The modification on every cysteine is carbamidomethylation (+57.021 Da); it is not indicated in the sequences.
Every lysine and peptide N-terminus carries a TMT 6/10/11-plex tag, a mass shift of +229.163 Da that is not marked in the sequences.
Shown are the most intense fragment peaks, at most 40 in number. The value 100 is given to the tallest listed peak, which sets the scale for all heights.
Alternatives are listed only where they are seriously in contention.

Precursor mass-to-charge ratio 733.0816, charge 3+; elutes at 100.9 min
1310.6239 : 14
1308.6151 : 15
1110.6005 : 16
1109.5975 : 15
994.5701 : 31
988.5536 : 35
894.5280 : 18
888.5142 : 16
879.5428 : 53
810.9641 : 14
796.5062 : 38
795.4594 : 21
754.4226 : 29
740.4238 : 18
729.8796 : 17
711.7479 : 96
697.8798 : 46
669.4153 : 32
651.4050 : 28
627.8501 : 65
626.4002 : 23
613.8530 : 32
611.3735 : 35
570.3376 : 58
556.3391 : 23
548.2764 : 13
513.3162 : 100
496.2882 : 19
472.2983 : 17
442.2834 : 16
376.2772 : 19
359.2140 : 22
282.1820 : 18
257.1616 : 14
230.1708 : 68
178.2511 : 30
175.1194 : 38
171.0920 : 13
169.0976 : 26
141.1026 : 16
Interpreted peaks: 175.1194 y1; 513.3162 y5; 257.1616 y5++; 626.4002 y6; 796.5062 y8; 359.2140 b1; 472.2983 b2; 570.3376 b8++; 627.8501 b9++; 729.8796 b11++; 496.2882 y5-NH3; 879.5428 y9-CH4SO; 994.5701 y10-CH4SO; 1109.5975 y11-CH4SO; 611.3735 b3-NH3; 795.4594 b5-NH3; 894.5280 b6-NH3; 711.7479 precursor-CH4SO+++; 282.1820 int(IPA); 230.1708 tag ion; 1110.6005 y11-CH4SO isotope
Peptide call: ELRPSVLDDM(ox)GLIPALGR [0.99]
Modifications: oxidation on M10 | Elemental formula: C93[13C]4H166N25[15N]O29S | Precursor error: +4.1 ppm | Intensity explained: 64% | Bond coverage: 9 of 17 | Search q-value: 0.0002 | Protein match: Oxygen sensor histidine kinase NreB (Dhaf_1193, B8G136) | Neutral mass: 2196.223 Da

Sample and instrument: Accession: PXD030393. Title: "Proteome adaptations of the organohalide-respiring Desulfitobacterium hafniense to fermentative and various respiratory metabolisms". Sample from Desulfitobacterium hafniense DCB-2. Recorded for this sample: strain: DCB-2; material: cells; extract: OFF-Gel peptide fraction; fraction: 02. enzyme=trypsin. The mass spectrometer used was Orbitrap Fusion Lumos, with HCD as the fragmentation method.